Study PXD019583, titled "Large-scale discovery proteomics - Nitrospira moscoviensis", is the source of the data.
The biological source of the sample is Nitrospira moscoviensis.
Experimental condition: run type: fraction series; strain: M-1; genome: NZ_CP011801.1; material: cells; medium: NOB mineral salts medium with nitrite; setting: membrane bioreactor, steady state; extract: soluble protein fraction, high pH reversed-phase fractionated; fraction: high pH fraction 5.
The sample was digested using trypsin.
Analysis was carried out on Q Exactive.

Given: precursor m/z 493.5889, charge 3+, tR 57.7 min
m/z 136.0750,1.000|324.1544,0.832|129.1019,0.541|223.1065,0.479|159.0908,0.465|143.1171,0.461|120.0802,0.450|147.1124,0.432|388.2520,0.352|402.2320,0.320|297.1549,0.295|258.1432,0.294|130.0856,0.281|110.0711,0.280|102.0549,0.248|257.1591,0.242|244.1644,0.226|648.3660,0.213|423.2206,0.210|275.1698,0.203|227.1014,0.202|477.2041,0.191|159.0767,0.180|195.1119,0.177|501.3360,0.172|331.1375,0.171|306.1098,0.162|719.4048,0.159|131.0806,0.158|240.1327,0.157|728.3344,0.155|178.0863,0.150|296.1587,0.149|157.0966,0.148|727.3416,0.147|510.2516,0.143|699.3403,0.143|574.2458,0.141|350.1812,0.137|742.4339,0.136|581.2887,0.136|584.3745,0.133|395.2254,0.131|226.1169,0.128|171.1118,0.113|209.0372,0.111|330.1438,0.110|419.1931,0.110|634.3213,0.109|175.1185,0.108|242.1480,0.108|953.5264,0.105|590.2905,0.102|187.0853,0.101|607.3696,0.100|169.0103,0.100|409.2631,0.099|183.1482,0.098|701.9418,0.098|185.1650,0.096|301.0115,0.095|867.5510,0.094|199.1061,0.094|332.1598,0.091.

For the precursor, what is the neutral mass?
By the relation M = (m/z − 1.00728) × 3, M is 1477.745 Da.

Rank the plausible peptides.
YSPPEVSAM(+15.99)ILQK, probability 99%

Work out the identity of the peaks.
102.0549: Imm-E; 129.1019: y1-H2O; 130.0856: y1-NH3; 136.0750: Imm-Y; 147.1124: y1; 223.1065: a2; 257.1591: y2-H2O; 258.1432: y2-NH3; 275.1698: y2; 306.1098: internal-SAM(+15.99); 324.1544: internal-PPE; 330.1438: b3-H2O; 332.1598: internal-AM(+15.99)I; 388.2520: y3; 419.1931: internal-SAM(+15.99)I; 423.2206: internal-PPEV; 501.3360: y4; 510.2516: internal-PPEVS; 574.2458: b5; 581.2887: internal-PPEVSA; 584.3745: y5-CH4SO; 648.3660: y5; 719.4048: y6; 742.4339: y7-CH4SO

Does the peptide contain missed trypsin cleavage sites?
None were missed.

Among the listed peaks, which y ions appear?
y1, y2, y3, y4, y5 and y6.

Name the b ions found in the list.
b5.

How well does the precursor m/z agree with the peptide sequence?
-2.6 ppm, based on a calculated m/z of 493.5902.